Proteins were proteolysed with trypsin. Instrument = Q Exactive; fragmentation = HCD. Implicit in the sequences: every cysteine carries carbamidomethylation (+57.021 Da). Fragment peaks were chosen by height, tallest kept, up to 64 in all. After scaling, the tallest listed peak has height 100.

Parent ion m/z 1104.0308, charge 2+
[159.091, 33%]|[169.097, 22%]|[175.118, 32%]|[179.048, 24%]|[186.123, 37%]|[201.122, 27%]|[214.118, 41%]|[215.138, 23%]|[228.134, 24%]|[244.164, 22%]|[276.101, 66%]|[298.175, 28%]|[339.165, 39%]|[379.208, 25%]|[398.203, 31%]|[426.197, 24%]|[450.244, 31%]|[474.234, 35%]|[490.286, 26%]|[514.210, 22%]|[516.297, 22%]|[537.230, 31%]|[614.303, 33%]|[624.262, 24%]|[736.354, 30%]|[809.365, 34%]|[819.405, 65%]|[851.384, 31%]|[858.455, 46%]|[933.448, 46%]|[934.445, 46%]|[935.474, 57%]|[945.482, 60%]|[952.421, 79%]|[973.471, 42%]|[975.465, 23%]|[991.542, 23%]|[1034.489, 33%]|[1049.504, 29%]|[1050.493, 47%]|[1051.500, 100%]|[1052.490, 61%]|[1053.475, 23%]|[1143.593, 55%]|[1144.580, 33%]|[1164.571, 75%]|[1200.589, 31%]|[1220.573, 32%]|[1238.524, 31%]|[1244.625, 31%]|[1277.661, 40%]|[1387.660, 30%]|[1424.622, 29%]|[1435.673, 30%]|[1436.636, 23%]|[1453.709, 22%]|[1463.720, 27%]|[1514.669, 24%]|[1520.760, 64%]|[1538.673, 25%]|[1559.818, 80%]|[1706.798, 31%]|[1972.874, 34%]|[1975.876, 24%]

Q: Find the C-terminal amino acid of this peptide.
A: K = lysine.

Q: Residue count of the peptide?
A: A total of 21 residues.

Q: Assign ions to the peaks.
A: [(490.286, "y4"), (736.354, "y6 +MD"), (851.384, "y7 +D"), (952.421, "y8 +T"), (1051.500, "y9 +V"), (1164.571, "y10 +I"), (1277.661, "y11 +I"), (1463.720, "y13 +GE"), (1520.760, "y14 +G"), (1706.798, "y16 +GE"), (1034.489, "y9-NH3"), (1453.709, "b15-H2O"), (228.134, "internal-GLG")]

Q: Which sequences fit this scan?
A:
1) IGLGCGEGGEIIVTDMDTIEK (99%)